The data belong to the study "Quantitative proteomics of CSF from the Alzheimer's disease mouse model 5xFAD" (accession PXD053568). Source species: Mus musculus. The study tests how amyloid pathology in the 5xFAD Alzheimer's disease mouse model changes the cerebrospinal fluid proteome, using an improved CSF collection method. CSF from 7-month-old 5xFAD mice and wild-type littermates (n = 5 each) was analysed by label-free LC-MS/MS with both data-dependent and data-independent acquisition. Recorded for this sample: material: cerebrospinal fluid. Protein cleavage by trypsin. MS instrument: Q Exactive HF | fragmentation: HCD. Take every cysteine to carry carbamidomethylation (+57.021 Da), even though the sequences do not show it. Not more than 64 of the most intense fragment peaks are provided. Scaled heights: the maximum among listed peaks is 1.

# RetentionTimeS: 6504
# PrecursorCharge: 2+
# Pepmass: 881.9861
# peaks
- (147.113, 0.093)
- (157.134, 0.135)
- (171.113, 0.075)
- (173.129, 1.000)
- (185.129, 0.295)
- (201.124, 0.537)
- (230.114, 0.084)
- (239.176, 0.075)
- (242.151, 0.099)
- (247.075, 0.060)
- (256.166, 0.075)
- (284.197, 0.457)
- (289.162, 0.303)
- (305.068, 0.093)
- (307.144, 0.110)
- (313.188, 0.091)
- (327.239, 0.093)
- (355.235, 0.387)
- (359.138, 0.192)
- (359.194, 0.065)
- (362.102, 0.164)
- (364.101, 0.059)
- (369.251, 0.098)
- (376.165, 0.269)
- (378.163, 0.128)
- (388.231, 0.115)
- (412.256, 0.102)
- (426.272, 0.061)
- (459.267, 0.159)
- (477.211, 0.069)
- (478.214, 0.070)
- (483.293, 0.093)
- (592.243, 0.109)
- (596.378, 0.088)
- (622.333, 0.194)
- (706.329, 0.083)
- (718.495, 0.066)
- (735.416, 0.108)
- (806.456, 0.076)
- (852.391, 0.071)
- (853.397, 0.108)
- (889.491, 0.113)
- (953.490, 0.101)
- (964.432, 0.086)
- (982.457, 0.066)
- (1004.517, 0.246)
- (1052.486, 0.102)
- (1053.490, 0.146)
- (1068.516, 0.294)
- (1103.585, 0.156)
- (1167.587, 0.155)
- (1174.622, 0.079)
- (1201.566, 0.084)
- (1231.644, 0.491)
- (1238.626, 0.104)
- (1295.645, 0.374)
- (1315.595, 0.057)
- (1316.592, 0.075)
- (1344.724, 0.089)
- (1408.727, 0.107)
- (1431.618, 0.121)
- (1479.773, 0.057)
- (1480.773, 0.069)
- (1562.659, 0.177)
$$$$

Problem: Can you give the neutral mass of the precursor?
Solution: 1761.958 Da, from (m/z − 1.00728) × 2.

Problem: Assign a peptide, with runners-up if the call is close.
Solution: ALVALGAVDM(ox)ALYAVGGR (almost certain)

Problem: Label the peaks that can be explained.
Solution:
y3	289.162
y4	388.231
y5	459.267
y6	622.333
y7	735.416
y8	806.456
y9	953.490
y10	1068.516
y11	1167.587
y12	1238.626
y13	1295.645
y14	1408.727
y15	1479.773
b2	185.129
b3	284.197
b4	355.235
b7	596.378
y9-CH4SO	889.491
y10-CH4SO	1004.517
y11-CH4SO	1103.585
y12-CH4SO	1174.622
y13-CH4SO	1231.644
y14-CH4SO	1344.724
a2	157.134
a4	327.239
ALG internal	242.151
ALGA internal	313.188
y15+i	1480.773

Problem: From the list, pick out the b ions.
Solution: b2, b3, b4 and b7.

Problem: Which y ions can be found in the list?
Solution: y3, y4, y5, y6, y7, y8, y9, y10, y11, y12, y13, y14 and y15.

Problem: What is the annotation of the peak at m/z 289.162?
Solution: m/z 289.162: y3, the last 3 residues (GGR), charge 1+.

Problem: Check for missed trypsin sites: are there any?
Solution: No.